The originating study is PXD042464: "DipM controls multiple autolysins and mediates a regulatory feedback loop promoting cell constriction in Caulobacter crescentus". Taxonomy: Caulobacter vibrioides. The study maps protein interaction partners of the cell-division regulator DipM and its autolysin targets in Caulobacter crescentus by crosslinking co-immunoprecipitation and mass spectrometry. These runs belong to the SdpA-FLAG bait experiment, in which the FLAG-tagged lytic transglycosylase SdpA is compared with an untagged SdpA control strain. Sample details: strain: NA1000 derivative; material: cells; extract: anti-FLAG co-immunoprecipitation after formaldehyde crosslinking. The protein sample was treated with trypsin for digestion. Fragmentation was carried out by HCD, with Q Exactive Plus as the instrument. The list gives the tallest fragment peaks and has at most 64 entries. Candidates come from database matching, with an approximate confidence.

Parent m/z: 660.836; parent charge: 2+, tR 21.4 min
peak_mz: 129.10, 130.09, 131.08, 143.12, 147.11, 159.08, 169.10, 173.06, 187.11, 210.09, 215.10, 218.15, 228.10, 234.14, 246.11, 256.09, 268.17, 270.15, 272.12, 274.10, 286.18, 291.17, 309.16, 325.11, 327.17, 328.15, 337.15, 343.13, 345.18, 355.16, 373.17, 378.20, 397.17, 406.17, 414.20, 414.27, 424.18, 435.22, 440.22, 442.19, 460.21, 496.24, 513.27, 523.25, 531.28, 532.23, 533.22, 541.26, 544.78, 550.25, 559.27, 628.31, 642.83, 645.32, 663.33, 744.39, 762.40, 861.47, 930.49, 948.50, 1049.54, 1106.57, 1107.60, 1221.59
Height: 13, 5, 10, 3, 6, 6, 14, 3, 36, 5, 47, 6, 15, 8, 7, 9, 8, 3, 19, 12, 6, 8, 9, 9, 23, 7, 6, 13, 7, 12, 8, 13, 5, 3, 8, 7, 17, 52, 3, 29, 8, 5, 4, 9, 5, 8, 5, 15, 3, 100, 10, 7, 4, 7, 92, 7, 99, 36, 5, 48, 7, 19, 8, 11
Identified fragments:
- y1, 147.11
- y2, 234.14
- y3, 291.17
- y4, 378.20
- y5, 435.22
- y6, 550.25
- y7, 663.33
- y8, 762.40
- y9, 861.47
- y10, 948.50
- y11, 1049.54
- y12, 1106.57
- y13, 1221.59
- b2, 215.10
- b3, 272.12
- b4, 373.17
- b5, 460.21
- b6, 559.27
- y1-H2O, 129.10
- y1-NH3, 130.09
- y6-H2O, 532.23
- y6-NH3, 533.22
- y7-H2O, 645.32
- y8-H2O, 744.39
- y10-H2O, 930.49
- y12-H2O 2+, 544.78
- b4-H2O, 355.16
- b5-H2O, 442.19
- b6-H2O, 541.26
- a2, 187.11
- a4, 345.18
- a6, 531.28
- int(GT-CO), 131.08
- int(GT), 159.08
- int(DG), 173.06
- int(GTS-H2O), 228.10
- int(GTS), 246.11
- int(DGT-H2O), 256.09
- int(SVV-H2O), 268.17
- int(DGT), 274.10
- int(SVV), 286.18
Interpretation: VDGTSVVLN[Deamidated]GSGSK (0.99)
Chemical formula: C54H93N15O23
Matched intensity: 82%
Bond coverage: 13 of 13
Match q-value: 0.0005
From protein: Sialic acid-specific 9-O-acetylesterase (CCNA_03151, A0A0H3CCH7)
Location: 594-607
Organism: Caulobacter vibrioides
Order not fixed by the main ion series: none